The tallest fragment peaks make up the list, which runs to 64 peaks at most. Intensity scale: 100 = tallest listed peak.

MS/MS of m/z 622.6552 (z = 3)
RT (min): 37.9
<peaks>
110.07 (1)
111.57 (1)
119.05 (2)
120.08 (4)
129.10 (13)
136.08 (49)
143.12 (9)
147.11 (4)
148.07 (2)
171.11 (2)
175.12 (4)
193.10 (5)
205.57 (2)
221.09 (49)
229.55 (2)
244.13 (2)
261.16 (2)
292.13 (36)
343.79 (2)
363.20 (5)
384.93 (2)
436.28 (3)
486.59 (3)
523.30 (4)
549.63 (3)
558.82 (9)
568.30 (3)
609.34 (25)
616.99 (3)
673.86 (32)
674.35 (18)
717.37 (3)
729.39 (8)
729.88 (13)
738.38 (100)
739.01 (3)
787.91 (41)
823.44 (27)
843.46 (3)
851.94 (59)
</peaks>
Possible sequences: {"YGAVEETAWKTERLGR": 0.99}
Monoisotopic mass: 1864.9432 Da; Precursor error: +0.3 ppm; Explained intensity: 85%; Protein's organism: Homo sapiens; Observed mass: 1864.944 Da
Peak assignments:
136.08 → immonium Y
143.12 → internal AV-CO
171.11 → internal AV
175.12 → y1
193.10 → a2
221.09 → b2
292.13 → b3
523.30 → y8++
558.82 → y9++
568.30 → y15+++
609.34 → y10++
673.86 → y11++
729.39 → y12-H2O++
729.88 → y12-NH3++
738.38 → y12++
787.91 → y13++
823.44 → y14++
851.94 → y15++

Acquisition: The sample analysed here came from Homo sapiens. Proteolysis was carried out with trypsin. These are HCD spectra.